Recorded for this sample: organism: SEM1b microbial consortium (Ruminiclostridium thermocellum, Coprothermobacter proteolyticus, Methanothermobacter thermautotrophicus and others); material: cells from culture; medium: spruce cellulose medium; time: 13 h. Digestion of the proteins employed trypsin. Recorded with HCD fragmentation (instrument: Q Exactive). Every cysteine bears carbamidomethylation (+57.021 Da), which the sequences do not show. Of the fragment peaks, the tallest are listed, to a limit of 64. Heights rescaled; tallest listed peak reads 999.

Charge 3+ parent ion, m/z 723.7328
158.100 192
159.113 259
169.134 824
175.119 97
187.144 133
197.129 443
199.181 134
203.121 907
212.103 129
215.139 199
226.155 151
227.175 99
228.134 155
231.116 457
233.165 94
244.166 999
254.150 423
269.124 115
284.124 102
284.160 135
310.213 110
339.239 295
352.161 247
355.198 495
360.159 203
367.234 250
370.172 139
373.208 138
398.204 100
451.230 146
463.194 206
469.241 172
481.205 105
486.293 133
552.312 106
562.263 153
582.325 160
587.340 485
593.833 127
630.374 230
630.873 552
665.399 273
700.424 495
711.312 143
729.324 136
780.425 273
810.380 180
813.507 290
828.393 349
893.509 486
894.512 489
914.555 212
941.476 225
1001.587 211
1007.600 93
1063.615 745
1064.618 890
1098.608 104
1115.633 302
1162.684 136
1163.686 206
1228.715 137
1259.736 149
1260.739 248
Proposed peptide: MVEPNGTVILNSTLITLEPK
Posterior probability: 99%
Mods: none
Matched intensity: 42%
Backbone bonds with an ion: 14 of 19
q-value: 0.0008
Assignments:
158.100 192 ?
159.113 259 ?
169.134 824 ?
175.119 97 ?
187.144 133 ?
197.129 443 ?
199.181 134 ?
203.121 907 a2
212.103 129 ?
215.139 199 ?
226.155 151 y2-H2O
227.175 99 ?
228.134 155 ?
231.116 457 b2
233.165 94 ?
244.166 999 y2
254.150 423 ?
269.124 115 int(PNG)
284.124 102 ?
284.160 135 ?
310.213 110 ?
339.239 295 ?
352.161 247 ?
355.198 495 y3-H2O
360.159 203 b3
367.234 250 ?
370.172 139 int(PNGT)
373.208 138 y3
398.204 100 ?
451.230 146 ?
463.194 206 ?
469.241 172 int(PNGTV)
481.205 105 ?
486.293 133 y4
552.312 106 ?
562.263 153 ?
582.325 160 int(PNGTVI)
587.340 485 y5
593.833 127 ?
630.374 230 ?
630.873 552 ?
665.399 273 ?
700.424 495 y6
711.312 143 b7-H2O
729.324 136 b7
780.425 273 ?
810.380 180 b8-H2O
813.507 290 y7
828.393 349 b8
893.509 486 ?
894.512 489 ?
914.555 212 y8
941.476 225 b9
1001.587 211 y9
1007.600 93 ?
1063.615 745 ?
1064.618 890 ?
1098.608 104 y10-NH3
1115.633 302 y10
1162.684 136 ?
1163.686 206 ?
1228.715 137 y11
1259.736 149 ?
1260.739 248 ?
Likely co-fragmented peptide: SVPVGILDITLYR, 2+, precursor 723.42. Ions: y1 175.12, b3 284.16, y4 552.31, y5 665.40, y6 780.43, y7 893.51, y9 1063.62, y10 1162.68, y11 1259.74